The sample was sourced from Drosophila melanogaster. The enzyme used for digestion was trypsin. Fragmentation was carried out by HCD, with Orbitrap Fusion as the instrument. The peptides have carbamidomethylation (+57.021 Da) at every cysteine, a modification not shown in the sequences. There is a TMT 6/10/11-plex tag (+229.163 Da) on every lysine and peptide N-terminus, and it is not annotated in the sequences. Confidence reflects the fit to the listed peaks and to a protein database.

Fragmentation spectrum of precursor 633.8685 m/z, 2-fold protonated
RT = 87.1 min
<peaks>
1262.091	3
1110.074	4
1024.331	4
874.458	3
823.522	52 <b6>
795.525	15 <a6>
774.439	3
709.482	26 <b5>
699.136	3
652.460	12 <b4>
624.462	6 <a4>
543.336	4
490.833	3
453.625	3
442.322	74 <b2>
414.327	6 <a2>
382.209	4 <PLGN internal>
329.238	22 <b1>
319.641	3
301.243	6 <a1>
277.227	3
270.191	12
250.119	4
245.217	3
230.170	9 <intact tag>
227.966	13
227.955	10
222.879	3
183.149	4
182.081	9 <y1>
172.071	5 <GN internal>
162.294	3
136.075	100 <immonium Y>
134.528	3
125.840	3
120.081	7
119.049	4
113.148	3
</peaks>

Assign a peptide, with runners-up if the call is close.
{"VIPLGNYVY": "near certain, 99%"}

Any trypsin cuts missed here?
It has none.